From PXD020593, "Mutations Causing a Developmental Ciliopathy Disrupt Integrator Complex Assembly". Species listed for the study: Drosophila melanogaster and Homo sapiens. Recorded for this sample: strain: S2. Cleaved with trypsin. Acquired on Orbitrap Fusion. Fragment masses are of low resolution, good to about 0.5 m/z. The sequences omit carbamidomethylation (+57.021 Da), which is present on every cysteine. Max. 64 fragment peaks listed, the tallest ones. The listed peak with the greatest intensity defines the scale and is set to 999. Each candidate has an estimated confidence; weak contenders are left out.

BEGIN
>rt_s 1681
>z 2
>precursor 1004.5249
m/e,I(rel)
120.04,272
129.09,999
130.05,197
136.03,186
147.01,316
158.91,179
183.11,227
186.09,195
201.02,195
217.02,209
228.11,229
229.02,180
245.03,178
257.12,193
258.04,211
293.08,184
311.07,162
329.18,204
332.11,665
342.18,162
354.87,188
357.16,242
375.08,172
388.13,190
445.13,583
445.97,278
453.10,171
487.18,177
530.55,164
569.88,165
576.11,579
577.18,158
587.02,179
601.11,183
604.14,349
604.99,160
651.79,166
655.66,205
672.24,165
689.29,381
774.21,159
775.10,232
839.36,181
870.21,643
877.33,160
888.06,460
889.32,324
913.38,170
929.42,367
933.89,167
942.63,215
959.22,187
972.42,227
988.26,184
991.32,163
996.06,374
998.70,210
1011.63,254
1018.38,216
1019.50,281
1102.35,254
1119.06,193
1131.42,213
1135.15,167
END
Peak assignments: 147.01 -> y1, 332.11 -> y3, 445.13 -> y4, 576.11 -> y5, 689.29 -> y6, 889.32 -> y8, 1018.38 -> y9, 1131.42 -> y10, 228.11 -> b2, 375.08 -> b3, 604.14 -> b5, 877.33 -> b8, 258.04 -> y2-NH3, 672.24 -> y6-NH3, 357.16 -> b3-H2O, 972.42 -> b9-H2O, 1102.35 -> b10-NH3, 120.04 -> immonium F, 577.18 -> y5 isotope, 604.99 -> b5 isotope
Peptide call: KVFNDSGEIESIIMLGQK, near certain, 99%
Mods: none; Intensity explained: 36%; Species: Drosophila melanogaster